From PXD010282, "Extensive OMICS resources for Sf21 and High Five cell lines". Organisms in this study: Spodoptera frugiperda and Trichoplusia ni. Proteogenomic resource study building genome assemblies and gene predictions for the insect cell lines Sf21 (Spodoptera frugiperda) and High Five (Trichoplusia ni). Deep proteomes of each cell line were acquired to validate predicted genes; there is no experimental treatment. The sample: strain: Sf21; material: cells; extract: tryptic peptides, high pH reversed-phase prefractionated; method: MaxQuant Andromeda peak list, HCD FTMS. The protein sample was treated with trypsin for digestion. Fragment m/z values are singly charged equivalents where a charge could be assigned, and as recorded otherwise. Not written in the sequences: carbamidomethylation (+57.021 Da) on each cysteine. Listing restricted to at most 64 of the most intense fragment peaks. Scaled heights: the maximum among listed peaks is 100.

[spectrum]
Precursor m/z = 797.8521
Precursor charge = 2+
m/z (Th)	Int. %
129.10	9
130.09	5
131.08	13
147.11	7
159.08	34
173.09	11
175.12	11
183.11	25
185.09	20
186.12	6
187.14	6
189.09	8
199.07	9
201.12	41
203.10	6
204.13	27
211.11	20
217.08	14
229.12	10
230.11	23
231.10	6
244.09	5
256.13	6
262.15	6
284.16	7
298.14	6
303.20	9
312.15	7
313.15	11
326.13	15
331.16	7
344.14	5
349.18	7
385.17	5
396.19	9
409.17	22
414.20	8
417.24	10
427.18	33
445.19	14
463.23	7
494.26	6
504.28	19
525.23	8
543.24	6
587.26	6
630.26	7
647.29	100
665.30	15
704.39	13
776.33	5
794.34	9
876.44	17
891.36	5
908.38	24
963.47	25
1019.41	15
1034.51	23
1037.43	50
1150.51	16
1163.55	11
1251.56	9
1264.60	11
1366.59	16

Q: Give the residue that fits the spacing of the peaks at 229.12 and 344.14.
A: Difference 115.02, in line with aspartate (D) (residue mass 115.03).

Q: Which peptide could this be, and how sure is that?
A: EVDTIENEW[Oxidation]NSSR [strong, 90%]

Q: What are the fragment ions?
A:
mz,ion
175.12,y1
189.09,DT-28 internal
199.07,DT-18 internal
201.12,a2
211.11,b2-18
217.08,DT internal
229.12,b2
244.09,EN internal
262.15,y2
326.13,b3-18
344.14,b3
349.18,y3
427.18,b4-18
445.19,b4
463.23,y4
647.29,y5-18
665.30,y5
776.33,y6-18
794.34,y6
891.36,y7-17
908.38,y7
1019.41,y8-18
1037.43,y8
1150.51,y9
1251.56,y10
1366.59,y11

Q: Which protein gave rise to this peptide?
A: ATP synthase subunit b (LOC118277946, A0A9R0DGW0, Spodoptera frugiperda), residues 121 to 133; it is shared, with other genes numbering 1.

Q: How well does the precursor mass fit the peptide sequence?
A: Expected m/z 797.8526; deviation -0.7 ppm.

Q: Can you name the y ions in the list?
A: y1, y2, y3, y4, y5, y6, y7, y8, y9, y10 and y11.

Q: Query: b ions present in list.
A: b2, b3 and b4.